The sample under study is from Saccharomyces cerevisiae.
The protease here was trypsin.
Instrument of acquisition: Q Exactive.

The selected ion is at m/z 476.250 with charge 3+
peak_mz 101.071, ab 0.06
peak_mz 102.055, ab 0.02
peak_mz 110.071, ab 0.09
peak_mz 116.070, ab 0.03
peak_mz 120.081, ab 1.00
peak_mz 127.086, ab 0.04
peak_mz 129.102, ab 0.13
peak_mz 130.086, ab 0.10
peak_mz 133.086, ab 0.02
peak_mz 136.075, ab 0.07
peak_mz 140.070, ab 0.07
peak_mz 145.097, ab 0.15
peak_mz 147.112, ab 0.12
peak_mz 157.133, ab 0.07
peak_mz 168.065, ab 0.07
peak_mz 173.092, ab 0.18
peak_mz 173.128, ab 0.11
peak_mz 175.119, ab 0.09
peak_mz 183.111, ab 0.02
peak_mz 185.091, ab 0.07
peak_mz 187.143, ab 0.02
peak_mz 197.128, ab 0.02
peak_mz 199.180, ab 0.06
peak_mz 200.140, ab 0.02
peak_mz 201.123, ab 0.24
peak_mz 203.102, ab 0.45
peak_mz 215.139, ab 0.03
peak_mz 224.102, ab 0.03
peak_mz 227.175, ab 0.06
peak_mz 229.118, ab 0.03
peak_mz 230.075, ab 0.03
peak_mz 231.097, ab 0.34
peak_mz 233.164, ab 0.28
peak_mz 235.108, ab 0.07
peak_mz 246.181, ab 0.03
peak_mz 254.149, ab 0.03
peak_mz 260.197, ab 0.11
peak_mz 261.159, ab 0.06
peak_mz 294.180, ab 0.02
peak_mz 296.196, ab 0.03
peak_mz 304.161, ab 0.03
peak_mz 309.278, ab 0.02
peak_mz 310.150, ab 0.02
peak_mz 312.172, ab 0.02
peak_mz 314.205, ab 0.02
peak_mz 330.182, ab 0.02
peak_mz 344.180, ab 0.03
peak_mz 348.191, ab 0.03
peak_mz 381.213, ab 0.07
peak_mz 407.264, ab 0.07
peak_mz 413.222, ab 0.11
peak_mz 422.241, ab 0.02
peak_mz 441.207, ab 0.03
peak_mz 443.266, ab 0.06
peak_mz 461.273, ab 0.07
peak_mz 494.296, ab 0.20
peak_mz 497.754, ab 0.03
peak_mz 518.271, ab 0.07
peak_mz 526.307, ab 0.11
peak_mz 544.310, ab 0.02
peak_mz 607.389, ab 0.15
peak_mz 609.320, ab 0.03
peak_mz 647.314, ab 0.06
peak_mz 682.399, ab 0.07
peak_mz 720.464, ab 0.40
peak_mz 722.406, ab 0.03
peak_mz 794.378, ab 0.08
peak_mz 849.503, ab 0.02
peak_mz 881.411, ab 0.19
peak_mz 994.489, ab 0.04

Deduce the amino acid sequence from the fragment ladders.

For the precursor at m/z 476.250 in charge state 3+, the neutral mass is 1425.728 Da.

y ions, from the C-terminus, starting at water plus a proton (19.018):
y1 147.112: +128.094 = K
y2 294.180: +147.068 = F
y3 381.213: +87.033 = S
y4 518.271: +137.058 = H
y5 647.314: +129.043 = E
y6 794.378: +147.064 = F
y7 881.411: +87.033 = S
y8 994.489: +113.078 = L/I
From the last y ion up to MH+: 432.25 = unidentified residues

Putting the steps together: [432.25]LSFEHSFK. This is not a full sequence. L = Leu or Ile.

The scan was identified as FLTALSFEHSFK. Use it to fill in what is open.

Gap 432.25 -> FLTA (432.237)
Total: 1425.729 Da calculated, 1425.728 Da from the precursor.

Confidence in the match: 0.99
Peak labels: immonium E (102.06); immonium H (110.07); immonium F (120.08); y1-H2O (129.10); y1-NH3 (130.09); y1 (147.11); a2 (233.16); b2 (261.16); y2 (294.18); internal LSF-H2O (330.18); internal LSF (348.19); y3 (381.21); y7(2+) (441.21); y8(2+) (497.75); y4 (518.27); y5 (647.31); y6 (794.38); y7 (881.41); y8 (994.49)
Likely interfering peptide: TELISFLK (2+), giving b2 (231.10); y2 (260.20); b3 (344.18); y3 (407.26); y4 (494.30); y6 (720.46); y7 (849.50)